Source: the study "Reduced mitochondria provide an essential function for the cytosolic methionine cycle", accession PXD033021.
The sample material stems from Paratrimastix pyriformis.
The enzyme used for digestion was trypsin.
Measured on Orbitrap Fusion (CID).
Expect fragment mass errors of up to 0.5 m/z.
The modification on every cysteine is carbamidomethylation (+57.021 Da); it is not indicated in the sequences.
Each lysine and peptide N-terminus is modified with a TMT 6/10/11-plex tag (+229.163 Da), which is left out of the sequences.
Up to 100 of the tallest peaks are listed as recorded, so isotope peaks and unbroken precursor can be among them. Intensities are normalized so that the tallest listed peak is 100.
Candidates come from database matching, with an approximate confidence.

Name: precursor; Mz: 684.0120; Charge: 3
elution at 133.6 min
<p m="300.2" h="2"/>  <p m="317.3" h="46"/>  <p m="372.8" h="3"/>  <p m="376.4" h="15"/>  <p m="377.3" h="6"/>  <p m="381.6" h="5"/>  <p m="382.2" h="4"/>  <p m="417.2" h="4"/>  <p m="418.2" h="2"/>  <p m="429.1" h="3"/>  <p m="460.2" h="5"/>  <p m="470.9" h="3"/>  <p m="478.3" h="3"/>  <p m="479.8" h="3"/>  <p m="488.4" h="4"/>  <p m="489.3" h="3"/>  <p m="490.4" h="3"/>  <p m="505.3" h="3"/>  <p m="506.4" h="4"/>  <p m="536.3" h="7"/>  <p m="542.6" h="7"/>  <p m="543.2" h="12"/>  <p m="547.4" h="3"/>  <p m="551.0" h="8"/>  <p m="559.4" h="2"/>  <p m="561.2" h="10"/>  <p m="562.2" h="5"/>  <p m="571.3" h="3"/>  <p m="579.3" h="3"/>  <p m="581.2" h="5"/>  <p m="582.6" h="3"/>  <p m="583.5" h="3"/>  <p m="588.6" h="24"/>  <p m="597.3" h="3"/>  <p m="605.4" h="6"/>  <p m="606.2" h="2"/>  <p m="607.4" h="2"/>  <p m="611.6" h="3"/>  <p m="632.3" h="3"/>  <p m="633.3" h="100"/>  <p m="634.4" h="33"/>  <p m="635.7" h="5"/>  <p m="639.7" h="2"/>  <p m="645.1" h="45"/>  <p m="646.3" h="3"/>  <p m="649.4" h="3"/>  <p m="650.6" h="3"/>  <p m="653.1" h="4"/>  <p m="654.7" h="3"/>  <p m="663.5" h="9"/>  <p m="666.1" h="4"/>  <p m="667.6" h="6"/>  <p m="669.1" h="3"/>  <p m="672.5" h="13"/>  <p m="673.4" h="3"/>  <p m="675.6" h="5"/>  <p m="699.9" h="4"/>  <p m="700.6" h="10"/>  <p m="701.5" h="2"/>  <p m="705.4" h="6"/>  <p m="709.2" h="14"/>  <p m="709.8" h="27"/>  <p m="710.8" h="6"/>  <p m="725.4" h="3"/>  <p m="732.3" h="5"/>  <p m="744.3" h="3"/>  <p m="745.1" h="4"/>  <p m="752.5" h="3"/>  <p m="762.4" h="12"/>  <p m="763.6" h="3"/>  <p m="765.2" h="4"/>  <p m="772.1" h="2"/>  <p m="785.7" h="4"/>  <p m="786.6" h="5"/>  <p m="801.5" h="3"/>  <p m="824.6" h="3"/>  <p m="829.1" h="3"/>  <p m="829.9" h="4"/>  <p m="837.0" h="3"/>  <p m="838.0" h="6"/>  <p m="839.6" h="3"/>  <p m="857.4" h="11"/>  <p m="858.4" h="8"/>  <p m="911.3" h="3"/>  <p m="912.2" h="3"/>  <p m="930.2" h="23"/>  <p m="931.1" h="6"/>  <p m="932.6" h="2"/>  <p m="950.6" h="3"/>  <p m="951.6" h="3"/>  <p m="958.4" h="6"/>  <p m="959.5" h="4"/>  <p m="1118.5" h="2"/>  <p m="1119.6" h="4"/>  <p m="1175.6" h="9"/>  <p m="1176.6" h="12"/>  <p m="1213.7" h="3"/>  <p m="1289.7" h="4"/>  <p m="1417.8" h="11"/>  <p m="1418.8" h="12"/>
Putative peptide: FEFGFTCGLEPCK - 0.99
PTMs: only the fixed ones
Molecular formula: C88[13C]8H142N18[15N]2O25S2
Intensity explained: 54%
Bonds covered: 9 of 12
Source protein: G domain-containing protein (PAPYR_7805, A0ABQ8UDL3)
Neutral mass: 2049.014 Da
Peak identities: 633.3 y3, 317.3 y3²⁺, 645.1 b9²⁺, 634.4 y3+i, 709.8 b10²⁺, 588.6 b8²⁺ or y8-H2O²⁺, 376.4 y1, 1176.6 y8-NH3, 1418.8 b10+i, 762.4 y4, 1417.8 b10, 857.4 b5, 700.6 b10-H2O²⁺, 1175.6 b8, 536.3 y2, 958.4 b6, 959.5 b6+i, 506.4 b2, 478.3 a2, 763.6 y4+i, 597.3 y8²⁺, 932.6 y6, 1118.5 b7